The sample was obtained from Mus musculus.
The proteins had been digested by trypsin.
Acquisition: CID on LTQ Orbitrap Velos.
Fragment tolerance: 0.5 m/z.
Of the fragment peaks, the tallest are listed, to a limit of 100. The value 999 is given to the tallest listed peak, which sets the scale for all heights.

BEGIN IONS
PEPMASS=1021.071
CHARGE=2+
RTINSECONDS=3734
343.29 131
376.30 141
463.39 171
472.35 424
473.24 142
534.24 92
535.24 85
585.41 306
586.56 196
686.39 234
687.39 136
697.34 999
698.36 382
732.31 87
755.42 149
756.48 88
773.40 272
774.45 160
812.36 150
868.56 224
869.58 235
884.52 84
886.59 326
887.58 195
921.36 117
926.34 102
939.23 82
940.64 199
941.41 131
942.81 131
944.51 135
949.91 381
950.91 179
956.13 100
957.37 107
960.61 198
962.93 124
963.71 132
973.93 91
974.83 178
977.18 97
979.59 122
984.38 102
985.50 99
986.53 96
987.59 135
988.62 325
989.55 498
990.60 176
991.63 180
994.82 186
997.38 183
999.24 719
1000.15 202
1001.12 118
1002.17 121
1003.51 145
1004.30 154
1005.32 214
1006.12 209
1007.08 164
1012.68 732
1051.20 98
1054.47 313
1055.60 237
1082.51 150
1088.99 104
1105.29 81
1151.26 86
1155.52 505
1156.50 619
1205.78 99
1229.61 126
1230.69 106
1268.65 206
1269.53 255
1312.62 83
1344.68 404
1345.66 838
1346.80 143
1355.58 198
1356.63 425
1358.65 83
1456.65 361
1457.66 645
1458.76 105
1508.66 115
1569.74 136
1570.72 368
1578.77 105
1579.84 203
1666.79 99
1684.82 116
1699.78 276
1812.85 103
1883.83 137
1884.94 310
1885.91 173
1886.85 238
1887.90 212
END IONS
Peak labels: y1 376.30 | y2 463.39 | y3 534.24 | y4 697.34 | y5 812.36 | y7 1054.47 | y8 1155.52 | y9 1268.65 | y10 1355.58 | y11 1456.65 | y12 1569.74 | b1 343.29 | b2 472.35 | b3 585.41 | b4 686.39 | b5 773.40 | b6 886.59 | b7 987.59 | b9 1229.61 | b10 1344.68 | b12 1578.77 | b5-H2O 755.42 | b6-H2O 868.56 | b2 iso1 473.24 | b4 iso1 687.39 | y4 iso1 698.36 | b5-H2O iso1 756.48 | b5 iso1 774.45 | b6 iso1 887.58 | y7 iso1 1055.60 | b9 iso1 1230.69
Top hit: [TMT6plex]-LEITSLTNQDYASK[TMT6plex]
Confidence: 99%
Modified residues: a TMT 6/10/11-plex tag on the N-terminus and a TMT 6/10/11-plex tag on K14 | Formula: C84[13C]8H151N19[15N]2O30 | Matched intensity: 35% | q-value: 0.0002 | Taxon: Mus musculus